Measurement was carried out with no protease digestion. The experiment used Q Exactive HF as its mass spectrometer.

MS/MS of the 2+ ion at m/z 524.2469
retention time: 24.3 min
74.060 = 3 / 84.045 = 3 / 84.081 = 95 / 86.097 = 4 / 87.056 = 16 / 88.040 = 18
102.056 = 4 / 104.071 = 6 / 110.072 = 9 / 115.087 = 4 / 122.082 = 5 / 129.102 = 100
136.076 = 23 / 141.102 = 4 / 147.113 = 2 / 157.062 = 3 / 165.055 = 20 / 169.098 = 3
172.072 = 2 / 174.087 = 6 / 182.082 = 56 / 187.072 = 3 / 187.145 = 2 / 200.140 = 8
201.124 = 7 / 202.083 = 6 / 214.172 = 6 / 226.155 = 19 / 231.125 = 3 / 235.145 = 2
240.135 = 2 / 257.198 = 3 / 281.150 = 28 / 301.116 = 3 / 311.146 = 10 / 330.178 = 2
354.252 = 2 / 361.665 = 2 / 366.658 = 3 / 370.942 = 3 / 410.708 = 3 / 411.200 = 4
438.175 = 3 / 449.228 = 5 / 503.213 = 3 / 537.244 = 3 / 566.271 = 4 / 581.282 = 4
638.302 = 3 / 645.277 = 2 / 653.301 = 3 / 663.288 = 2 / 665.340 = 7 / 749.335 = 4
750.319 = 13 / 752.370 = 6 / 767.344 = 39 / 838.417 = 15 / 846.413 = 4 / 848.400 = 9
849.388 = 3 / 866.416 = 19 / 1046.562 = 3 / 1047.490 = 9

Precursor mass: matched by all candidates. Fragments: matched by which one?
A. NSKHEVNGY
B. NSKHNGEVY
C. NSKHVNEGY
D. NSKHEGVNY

Option B. The b and y ion matches total 5 for A, 9 for B, 5 for C and 7 for D.

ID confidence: almost certain, 99%
Labelled peaks:
- 84.081: K-NH3 immonium
- 182.082: y1
- 767.344: b7
- 281.150: y2
- 136.076: Y immonium
- 866.416: b8
- 87.056: a1
- 838.417: a8
- 750.319: b7-NH3
- 848.400: b8-H2O
- 110.072: H immonium
- 1047.490: p
- 202.083: b2
- 174.087: a2
- 449.228: b4-H2O
- 581.282: b5
- 102.056: E immonium
- 846.413: y7
- 749.335: b7-H2O
- 84.045: E-H2O immonium
- 301.116: int(NGE)
- 849.388: b8-NH3
- 438.175: int(HNGE)
- 638.302: b6
- 330.178: b3